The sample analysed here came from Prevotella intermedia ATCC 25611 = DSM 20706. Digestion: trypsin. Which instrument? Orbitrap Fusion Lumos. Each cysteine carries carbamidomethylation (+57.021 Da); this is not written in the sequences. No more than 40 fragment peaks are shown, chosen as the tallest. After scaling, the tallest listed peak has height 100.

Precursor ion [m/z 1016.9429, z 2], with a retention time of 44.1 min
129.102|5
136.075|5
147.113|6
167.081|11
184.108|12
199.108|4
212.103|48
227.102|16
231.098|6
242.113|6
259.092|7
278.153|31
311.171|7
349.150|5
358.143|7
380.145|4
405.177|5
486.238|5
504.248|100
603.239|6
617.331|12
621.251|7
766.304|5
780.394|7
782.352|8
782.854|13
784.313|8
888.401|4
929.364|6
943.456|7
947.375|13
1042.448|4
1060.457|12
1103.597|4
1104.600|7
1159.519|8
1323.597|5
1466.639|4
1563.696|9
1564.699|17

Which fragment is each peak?
129.102: y1-H2O, 136.075: imm(Y), 147.113: y1, 184.108: internal PN-CO, 199.108: internal EP-CO, 212.103: internal PN, 227.102: internal EP, 231.098: a2, 242.113: internal PGS, 259.092: b2, 278.153: y2, 358.143: internal PEM, 380.145: internal YSE, 405.177: internal PGSY, 486.238: y4-H2O, 504.248: y4, 617.331: y5, 621.251: internal PGSYSE, 780.394: y6, 782.352: y13 2+, 782.854: y13 2+ iso1, 943.456: y7, 1466.639: y12, 1563.696: y13

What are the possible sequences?
EEPNPGSYSEYYIPEMK
Confidence: 99%